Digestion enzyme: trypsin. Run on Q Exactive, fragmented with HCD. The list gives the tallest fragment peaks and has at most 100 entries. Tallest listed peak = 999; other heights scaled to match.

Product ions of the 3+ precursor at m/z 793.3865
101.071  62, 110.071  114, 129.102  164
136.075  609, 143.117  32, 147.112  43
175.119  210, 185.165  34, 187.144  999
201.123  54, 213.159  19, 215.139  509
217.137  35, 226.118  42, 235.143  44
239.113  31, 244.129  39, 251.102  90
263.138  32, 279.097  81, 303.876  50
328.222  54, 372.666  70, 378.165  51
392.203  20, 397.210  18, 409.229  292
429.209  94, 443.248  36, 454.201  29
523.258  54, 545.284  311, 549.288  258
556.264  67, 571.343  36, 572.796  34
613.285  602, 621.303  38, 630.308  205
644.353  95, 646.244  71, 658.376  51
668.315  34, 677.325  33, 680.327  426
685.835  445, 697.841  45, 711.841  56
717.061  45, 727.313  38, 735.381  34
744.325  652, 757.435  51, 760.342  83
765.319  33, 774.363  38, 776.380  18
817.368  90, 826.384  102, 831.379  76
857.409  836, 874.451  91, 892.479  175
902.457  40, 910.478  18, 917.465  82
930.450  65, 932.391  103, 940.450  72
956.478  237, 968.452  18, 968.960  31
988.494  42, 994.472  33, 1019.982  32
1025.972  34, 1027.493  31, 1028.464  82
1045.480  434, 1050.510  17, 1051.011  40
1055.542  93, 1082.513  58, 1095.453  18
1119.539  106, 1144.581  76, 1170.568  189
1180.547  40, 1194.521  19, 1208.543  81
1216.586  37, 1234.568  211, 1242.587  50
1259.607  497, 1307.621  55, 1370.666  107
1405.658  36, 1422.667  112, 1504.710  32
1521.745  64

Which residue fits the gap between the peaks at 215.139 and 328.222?
The step is 113.083; leucine or isoleucine (L/I) has residue mass 113.084 and matches it.

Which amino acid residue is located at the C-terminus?
Arginine (R).

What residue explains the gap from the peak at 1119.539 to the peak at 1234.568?
Here the gap is 115.029, a match for aspartate (D) with its residue mass of 115.027.

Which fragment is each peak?
175.119 -> y1; 409.229 -> y3; 556.264 -> y4; 613.285 -> y5; 744.325 -> y6; 372.666 -> y6^2+; 857.409 -> y7; 429.209 -> y7^2+; 956.478 -> y8; 1119.539 -> y9; 1234.568 -> y10; 1504.710 -> y13; 817.368 -> y14^2+; 968.452 -> y17^2+; 1025.972 -> y18^2+; 1082.513 -> y19^2+; 215.139 -> b2; 328.222 -> b3; 443.248 -> b4; 571.343 -> b5; 658.376 -> b6; 874.451 -> b8; 988.494 -> b9; 523.258 -> b10^2+; 1144.581 -> b11; 572.796 -> b11^2+; 1259.607 -> b12; 630.308 -> b12^2+; 1422.667 -> b13; 711.841 -> b13^2+; 1521.745 -> b14; 392.203 -> y3-17; 549.288 -> y5-64; 680.327 -> y6-64; 397.210 -> y7-64^2+; 892.479 -> y8-64; 1055.542 -> y9-64; 1170.568 -> y10-64; 1050.510 -> y19-64^2+; 1242.587 -> b12-17; 621.303 -> b12-18^2+; 1405.658 -> b13-17; 187.144 -> a2; 185.165 -> int(VI-28); 213.159 -> int(VI); 235.143 -> int(YV-28); 244.129 -> int(DK); 251.102 -> int(DY-28); 263.138 -> int(YV); 279.097 -> int(DY); 378.165 -> int(VDY); 110.071 -> immonium H; 136.075 -> immonium Y; 968.960 -> y17^2+ M+1; 1051.011 -> y19-64^2+ M+1

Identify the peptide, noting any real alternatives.
TIIDKSSENGVDYVIMGM[Oxidation]PHR - 99%

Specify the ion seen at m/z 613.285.
m/z 613.285 = y5; the last 5 residues (GMPHR), charge 1+.